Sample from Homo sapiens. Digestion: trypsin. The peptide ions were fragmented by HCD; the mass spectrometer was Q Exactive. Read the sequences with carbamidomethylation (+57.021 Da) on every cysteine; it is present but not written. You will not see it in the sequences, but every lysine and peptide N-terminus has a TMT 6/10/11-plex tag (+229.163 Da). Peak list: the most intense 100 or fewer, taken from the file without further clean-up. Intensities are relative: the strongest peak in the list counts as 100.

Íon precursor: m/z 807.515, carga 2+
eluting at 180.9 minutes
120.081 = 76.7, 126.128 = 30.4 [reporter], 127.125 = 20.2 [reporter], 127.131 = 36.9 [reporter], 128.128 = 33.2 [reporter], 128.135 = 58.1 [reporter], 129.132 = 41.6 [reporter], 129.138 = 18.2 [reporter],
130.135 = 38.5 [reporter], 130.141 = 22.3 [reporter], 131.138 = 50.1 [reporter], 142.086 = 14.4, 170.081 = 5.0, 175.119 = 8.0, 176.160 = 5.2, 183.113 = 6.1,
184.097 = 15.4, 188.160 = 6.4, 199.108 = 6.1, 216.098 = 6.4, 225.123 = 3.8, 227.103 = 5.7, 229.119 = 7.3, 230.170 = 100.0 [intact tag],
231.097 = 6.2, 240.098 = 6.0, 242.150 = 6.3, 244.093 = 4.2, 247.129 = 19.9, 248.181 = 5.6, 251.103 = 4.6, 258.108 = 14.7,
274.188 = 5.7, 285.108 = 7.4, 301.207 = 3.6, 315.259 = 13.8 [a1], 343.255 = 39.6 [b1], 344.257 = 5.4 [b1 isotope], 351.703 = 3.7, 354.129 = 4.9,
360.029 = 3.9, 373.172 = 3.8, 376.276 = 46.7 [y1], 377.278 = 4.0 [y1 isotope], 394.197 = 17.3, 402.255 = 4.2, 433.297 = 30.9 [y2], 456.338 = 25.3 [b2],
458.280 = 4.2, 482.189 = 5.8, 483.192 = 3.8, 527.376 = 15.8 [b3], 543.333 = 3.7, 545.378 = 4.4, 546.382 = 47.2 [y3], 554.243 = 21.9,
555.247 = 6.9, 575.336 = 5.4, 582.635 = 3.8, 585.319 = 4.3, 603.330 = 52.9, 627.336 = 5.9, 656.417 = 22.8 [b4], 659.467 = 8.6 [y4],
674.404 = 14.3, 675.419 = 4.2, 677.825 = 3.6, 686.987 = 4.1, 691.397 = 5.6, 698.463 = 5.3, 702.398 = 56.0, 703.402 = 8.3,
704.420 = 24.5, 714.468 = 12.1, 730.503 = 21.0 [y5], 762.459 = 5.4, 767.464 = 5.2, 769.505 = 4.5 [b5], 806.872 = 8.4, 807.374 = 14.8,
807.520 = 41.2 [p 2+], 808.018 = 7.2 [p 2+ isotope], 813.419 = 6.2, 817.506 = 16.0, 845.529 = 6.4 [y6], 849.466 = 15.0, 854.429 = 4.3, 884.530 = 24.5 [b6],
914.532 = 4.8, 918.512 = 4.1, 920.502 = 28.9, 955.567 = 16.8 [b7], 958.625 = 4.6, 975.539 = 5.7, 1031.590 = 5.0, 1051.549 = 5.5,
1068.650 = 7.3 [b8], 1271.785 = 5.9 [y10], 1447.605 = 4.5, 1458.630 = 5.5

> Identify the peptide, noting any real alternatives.
LLAELDAIIGK
Match probability: 99%

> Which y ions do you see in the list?
y1, y2, y3, y4, y5, y6 and y10.

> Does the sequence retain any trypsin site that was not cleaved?
None.

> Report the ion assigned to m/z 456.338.
Peak at m/z 456.338, assigned b2: the first 2 residues (LL), charge 1+.